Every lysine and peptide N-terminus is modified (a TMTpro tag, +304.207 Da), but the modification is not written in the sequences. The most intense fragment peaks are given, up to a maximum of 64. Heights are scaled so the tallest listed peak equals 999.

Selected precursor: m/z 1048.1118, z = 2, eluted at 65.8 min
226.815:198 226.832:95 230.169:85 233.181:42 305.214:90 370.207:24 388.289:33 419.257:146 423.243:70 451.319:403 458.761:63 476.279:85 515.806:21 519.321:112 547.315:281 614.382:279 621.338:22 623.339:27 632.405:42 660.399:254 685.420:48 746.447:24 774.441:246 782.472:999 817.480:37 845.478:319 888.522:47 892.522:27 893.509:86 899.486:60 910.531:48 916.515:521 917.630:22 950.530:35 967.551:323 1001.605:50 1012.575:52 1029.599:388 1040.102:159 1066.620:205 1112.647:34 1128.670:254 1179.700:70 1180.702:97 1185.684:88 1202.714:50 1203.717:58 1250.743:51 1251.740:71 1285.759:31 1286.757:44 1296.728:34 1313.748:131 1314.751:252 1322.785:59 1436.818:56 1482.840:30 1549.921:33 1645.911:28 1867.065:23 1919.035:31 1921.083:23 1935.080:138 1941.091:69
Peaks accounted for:
ion	m/z
y1	451.319
y2	614.382
y3	685.420
y4	782.472
y5	910.531
y6	967.551
y7	1066.620
y8	1179.700
y9	1250.743
b1	419.257
b2	476.279
b3	547.315
b4	660.399
b5	774.441
b6	845.478
b7	916.515
b8	1029.599
b9	1128.670
b10	1185.684
b11	1313.748
y5-NH3	893.509
y6-NH3	950.530
b7-NH3	899.486
b8-NH3	1012.575
b11-NH3	1296.728
a3	519.321
a4	632.405
a5	746.447
a6	817.480
a7	888.522
a8	1001.605
a11	1285.759
int. ALNA	370.207
tag ion	305.214
y8+i	1180.702
y9+i	1251.740
a11+i	1286.757
Top candidate: NGALNAAIVGQPAYK (confidence 99%)
Formula: C82[13C]14H157N21[15N]4O26 | Calculated monoisotopic mass: 2094.2083 Da | Precursor error: +0.4 ppm | Intensity explained: 78% | Order not fixed by the main ion series: none

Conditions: Digestion of the proteins employed trypsin. Source instrument: Orbitrap Fusion Lumos.